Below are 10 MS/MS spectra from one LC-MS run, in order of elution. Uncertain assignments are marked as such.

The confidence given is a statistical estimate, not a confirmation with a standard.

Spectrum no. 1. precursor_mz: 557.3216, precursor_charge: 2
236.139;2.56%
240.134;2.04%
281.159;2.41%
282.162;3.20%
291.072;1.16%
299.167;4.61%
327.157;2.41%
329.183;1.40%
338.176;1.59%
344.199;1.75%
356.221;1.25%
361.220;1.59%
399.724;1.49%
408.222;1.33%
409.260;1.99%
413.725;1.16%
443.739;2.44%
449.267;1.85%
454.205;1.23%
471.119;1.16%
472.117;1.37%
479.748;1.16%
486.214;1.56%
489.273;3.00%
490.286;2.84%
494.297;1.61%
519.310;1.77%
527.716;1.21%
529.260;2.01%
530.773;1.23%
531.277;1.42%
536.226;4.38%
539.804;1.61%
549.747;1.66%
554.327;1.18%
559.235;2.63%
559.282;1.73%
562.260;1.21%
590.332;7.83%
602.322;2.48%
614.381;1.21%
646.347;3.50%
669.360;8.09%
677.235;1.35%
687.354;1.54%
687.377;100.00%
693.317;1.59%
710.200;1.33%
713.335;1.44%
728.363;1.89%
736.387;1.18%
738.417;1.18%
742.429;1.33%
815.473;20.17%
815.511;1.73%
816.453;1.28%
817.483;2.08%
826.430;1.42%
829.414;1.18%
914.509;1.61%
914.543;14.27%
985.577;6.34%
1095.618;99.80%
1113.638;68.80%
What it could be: {"QAVKPTQVSR": "secure, 99%"}
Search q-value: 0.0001
Fragment annotation: 361.22: y3 | 489.27: y4 | 590.33: y5 | 687.38: y6 | 344.20: y6^2+ | 815.47: y7 | 914.54: y8 | 985.58: y9 | 299.17: b3 | 669.36: y6-H2O | 399.72: y7-NH3^2+ | 449.27: y8-NH3^2+ | 281.16: b3-H2O | 409.26: b4-H2O | 736.39: b7-NH3 | 1113.64: prec | 329.18: int(TQV)

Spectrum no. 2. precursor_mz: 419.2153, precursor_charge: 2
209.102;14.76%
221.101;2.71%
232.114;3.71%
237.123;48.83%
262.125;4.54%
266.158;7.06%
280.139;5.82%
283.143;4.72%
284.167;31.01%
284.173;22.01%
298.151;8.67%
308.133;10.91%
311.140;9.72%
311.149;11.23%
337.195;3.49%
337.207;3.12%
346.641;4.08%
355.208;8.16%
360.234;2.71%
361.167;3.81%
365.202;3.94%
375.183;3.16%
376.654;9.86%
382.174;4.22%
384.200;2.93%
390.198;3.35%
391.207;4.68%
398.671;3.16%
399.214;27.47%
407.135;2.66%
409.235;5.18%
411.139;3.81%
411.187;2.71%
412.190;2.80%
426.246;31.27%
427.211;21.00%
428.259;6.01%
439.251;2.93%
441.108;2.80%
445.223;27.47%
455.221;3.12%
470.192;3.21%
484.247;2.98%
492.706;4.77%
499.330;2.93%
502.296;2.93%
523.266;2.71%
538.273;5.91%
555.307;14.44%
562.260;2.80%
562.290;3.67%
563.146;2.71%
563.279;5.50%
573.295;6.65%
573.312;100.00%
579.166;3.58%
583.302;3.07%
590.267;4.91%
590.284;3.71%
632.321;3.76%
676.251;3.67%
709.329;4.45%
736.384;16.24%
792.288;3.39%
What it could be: {"TYFAAHK": "secure, 99%"}
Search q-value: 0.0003
Fragment annotation: 284.17: y2 | 355.21: y3 | 426.25: y4 | 573.31: y5 | 736.38: y6 | 412.19: b3 | 237.12: a2 | 280.14: int(AAH) | 382.17: int(YFA) | 427.21: int(FAAH)

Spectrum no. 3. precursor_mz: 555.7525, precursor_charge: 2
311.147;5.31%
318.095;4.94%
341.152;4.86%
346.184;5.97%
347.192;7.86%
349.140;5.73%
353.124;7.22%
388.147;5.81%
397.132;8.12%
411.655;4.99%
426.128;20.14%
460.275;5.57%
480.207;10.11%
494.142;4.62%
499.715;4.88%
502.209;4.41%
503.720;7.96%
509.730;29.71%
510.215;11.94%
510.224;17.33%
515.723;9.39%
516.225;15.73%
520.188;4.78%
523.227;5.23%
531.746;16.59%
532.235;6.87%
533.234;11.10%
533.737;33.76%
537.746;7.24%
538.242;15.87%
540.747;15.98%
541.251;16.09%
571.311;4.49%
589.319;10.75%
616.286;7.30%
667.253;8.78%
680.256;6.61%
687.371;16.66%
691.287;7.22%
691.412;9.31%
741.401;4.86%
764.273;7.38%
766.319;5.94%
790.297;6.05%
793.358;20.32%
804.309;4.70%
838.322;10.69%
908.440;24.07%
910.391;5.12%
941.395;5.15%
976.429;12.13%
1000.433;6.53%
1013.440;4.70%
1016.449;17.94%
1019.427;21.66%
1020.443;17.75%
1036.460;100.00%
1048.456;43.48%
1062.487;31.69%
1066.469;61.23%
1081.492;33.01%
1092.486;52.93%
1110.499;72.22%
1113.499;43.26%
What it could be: {"SDDGFEIAEK": "probable, 90%"}
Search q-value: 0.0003
Fragment annotation: 347.19: y3 | 460.28: y4 | 589.32: y5 | 908.44: y8 | 318.10: b3 | 571.31: y5-H2O | 503.72: y9-NH3^2+ | 1110.50: prec

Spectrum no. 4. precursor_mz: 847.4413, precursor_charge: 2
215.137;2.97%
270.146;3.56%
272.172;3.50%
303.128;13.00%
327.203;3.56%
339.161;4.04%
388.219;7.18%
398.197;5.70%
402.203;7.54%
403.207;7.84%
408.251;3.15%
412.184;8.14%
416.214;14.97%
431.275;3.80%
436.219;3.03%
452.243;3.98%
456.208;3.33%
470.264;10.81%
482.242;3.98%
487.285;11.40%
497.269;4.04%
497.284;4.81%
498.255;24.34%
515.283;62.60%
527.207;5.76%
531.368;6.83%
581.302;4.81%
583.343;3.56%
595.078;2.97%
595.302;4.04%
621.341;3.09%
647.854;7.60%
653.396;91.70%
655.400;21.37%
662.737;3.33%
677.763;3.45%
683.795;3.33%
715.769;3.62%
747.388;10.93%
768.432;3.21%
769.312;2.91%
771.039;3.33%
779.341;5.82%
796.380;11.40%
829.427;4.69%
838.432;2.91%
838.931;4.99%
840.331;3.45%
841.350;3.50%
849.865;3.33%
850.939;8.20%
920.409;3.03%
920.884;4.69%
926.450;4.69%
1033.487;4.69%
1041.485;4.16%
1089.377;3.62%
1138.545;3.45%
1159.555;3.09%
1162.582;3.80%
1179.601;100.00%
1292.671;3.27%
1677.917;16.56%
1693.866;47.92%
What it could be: {"VTSNLPDQADPPQIAK": "probable, 90%"}
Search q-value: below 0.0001
Fragment annotation: 653.40: y6 | 768.43: y7 | 1179.60: y11 | 1292.67: y12 | 747.39: y14^2+ | 402.20: b4 | 515.28: b5 | 926.45: b9 | 1041.49: b10 | 1138.55: b11 | 1162.58: y11-NH3 | 581.30: y11-H2O^2+ | 270.15: b3-H2O | 497.27: b5-H2O | 498.26: b5-NH3 | 595.30: b6-NH3 | 487.29: a5 | 838.43: prec-H2O^2+ | 838.93: prec-NH3^2+ | 1693.87: prec | 303.13: int(TSN) | 412.18: int(PDQA) | 416.21: int(TSNL) | 527.21: int(PDQAD)

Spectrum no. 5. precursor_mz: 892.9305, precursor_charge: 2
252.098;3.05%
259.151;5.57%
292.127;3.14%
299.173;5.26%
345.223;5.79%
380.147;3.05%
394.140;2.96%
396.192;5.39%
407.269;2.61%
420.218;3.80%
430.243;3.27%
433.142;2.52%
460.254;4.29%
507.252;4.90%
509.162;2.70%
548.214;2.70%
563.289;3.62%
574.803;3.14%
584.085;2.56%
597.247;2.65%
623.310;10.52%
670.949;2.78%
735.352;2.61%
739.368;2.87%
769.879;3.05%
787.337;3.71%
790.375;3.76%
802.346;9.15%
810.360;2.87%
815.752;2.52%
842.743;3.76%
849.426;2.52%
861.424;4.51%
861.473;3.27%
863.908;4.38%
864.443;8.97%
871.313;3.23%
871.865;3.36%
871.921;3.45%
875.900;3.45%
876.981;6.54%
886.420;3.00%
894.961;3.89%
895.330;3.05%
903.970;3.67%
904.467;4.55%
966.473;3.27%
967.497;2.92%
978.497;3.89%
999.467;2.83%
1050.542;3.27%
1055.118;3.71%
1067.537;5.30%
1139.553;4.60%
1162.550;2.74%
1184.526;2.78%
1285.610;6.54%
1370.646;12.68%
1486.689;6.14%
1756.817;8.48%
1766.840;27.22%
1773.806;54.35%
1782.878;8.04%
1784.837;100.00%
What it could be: {"QVAGGSM[Oxidation]ATTLEYDGLR": "probable, 90%"}
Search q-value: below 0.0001
Fragment annotation: 345.22: y3 | 460.25: y4 | 623.31: y5 | 966.47: y8 | 1067.54: y9 | 1285.61: y11 | 1486.69: y14 | 299.17: b3 | 1162.55: b12 | 396.19: b5-NH3 | 802.35: b9-NH3

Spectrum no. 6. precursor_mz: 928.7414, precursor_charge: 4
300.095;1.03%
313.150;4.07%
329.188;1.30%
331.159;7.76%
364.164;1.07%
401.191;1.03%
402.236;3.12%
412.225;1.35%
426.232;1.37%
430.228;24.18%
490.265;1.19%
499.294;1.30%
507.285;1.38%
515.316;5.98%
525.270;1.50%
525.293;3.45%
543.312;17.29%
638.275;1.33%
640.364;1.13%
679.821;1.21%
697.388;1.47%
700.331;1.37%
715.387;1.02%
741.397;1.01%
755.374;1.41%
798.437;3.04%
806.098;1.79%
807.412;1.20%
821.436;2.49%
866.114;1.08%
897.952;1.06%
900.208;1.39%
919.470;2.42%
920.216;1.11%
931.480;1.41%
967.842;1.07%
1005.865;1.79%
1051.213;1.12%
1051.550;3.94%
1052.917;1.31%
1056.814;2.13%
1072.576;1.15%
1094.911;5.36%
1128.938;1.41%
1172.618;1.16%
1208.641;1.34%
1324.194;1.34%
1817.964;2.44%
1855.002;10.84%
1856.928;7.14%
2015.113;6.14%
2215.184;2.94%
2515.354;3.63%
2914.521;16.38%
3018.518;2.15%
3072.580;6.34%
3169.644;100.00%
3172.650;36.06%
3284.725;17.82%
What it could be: {"TTQVIPGTPATMVAEAEPAPATTRPATPAATPSRPVR": "probable, 90%"}
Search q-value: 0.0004
Fragment annotation: 2015.11: y20 | 1072.58: y21^2+ | 715.39: y21^3+ | 2215.18: y22 | 1172.62: y23^2+ | 2914.52: y29 | 1005.87: y30^3+ | 3072.58: y31 | 3169.64: y32 | 1094.91: y33^3+ | 331.16: b3 | 430.23: b4 | 543.31: b5 | 640.36: b6 | 697.39: b7 | 798.44: b8 | 313.15: b3-H2O | 402.24: a4 | 515.32: a5

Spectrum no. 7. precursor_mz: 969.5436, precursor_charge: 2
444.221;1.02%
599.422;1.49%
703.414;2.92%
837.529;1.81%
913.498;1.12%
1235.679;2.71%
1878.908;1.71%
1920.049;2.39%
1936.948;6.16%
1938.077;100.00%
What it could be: {"LSIGGFKPADDTHLLVVR": "uncertain, 60%"}
Fragment annotation: 599.42: y5 | 837.53: y7 | 1235.68: y11 | 703.41: b7 | 1938.08: prec

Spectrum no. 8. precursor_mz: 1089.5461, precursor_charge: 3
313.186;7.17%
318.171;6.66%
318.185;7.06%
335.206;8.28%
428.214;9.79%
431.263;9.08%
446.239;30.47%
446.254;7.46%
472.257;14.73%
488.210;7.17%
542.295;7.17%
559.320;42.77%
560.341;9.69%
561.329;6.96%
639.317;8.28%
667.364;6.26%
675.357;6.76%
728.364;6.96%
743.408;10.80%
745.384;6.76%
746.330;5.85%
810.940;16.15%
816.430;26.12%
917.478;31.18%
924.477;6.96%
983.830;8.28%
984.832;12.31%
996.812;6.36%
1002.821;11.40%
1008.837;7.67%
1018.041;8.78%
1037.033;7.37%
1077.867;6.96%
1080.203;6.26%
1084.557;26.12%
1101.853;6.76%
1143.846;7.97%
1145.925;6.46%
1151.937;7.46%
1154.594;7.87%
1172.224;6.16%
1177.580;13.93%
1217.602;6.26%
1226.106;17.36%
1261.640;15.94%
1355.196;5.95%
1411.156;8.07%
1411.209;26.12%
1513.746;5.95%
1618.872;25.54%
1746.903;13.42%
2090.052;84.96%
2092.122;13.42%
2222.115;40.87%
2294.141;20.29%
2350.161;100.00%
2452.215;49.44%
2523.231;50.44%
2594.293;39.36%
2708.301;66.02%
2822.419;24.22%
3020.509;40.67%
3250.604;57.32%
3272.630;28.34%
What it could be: {"FVAQIDAATGAMGWTQPTSTPIHAAPTVVDGR": "probable, 90%"}
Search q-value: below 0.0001
Fragment annotation: 743.41: y7 | 667.36: y13^2+ | 1618.87: y16 | 1746.90: y17 | 924.48: y18^2+ | 2222.12: y21 | 2350.16: y23 | 1226.11: y24^2+ | 1261.64: y25^2+ | 2708.30: y27 | 983.83: y29^3+ | 3020.51: y30 | 318.19: b3 | 446.24: b4 | 559.32: b5 | 745.38: b7 | 816.43: b8 | 917.48: b9 | 1411.21: b28^2+ | 1037.03: y20-H2O^2+ | 1217.60: y24-NH3^2+ | 542.30: b5-NH3 | 728.36: b7-NH3 | 313.19: int(AQI) | 428.21: int(AQID)

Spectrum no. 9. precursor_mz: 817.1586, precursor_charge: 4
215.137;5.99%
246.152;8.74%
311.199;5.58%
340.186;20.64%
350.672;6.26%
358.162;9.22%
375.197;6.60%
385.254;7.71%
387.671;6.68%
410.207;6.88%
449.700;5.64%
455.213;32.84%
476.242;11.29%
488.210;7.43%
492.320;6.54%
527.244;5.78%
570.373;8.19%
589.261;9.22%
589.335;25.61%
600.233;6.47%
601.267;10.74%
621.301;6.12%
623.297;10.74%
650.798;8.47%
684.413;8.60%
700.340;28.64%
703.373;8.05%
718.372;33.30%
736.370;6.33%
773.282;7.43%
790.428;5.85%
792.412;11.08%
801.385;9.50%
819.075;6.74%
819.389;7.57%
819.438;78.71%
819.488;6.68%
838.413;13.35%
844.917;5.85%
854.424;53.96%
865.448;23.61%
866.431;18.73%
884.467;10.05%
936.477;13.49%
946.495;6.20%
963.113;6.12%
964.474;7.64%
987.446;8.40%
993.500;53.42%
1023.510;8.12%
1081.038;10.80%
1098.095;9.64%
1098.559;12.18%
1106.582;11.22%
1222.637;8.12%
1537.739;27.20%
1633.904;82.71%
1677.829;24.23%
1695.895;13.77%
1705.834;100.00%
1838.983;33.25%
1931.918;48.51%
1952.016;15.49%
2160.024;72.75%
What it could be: {"HGSGVYVTDAPRPEAPAPELDIGAFELTEAR": "secure, 99%"}
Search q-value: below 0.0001
Fragment annotation: 246.15: y2 | 375.20: y3 | 476.24: y4 | 589.34: y5 | 718.37: y6 | 865.45: y7 | 936.48: y8 | 993.50: y9 | 1106.58: y10 | 601.27: b6 | 700.34: b7 | 350.67: b7^2+ | 801.39: b8 | 987.45: b10 | 1537.74: b15 | 1705.83: b17 | 1931.92: b19 | 2160.02: b21 | 964.47: b28^3+ | 449.70: b9-H2O^2+ | 844.92: b17-NH3^2+ | 1677.83: a17 | 215.14: int(LT) | 340.19: int(PEL) | 358.16: int(ELD) | 455.21: int(PELD) | 623.30: int(PAPELD)

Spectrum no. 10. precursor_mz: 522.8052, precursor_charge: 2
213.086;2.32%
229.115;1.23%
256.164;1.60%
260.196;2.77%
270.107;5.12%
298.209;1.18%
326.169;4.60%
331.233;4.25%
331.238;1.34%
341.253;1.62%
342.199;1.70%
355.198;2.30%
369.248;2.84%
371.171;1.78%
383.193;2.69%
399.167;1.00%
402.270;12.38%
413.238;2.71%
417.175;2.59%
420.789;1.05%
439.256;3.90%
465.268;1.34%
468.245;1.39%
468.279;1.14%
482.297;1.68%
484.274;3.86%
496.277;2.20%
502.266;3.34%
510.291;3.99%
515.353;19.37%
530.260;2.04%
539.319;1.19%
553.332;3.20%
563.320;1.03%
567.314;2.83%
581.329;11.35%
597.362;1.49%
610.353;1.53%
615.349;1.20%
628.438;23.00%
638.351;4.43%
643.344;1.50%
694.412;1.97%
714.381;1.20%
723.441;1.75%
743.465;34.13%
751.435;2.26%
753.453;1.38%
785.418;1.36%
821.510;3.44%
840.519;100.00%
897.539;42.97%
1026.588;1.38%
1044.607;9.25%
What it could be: {"FGPDLLAAIK": "secure, 99%"}
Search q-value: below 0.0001
Fragment annotation: 260.20: y2 | 331.23: y3 | 402.27: y4 | 515.35: y5 | 628.44: y6 | 743.47: y7 | 840.52: y8 | 897.54: y9 | 417.18: b4 | 530.26: b5 | 643.34: b6 | 714.38: b7 | 785.42: b8 | 399.17: b4-H2O | 502.27: a5 | 615.35: a6 | 1044.61: prec | 213.09: int(PD) | 256.16: int(LAA) | 270.11: int(GPD) | 326.17: int(PDL) | 342.20: int(DLL) | 369.25: int(LLAA) | 383.19: int(GPDL) | 413.24: int(DLLA) | 439.26: int(PDLL) | 510.29: int(PDLLA) | 581.33: int(PDLLAA)

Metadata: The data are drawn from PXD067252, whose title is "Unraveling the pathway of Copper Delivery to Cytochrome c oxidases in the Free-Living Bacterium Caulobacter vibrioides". The sample derives from Caulobacter vibrioides NA1000. Sample details: strain: NA1000; material: whole cells. Proteins were subjected to digestion with trypsin. The spectra were recorded on timsTOF Pro.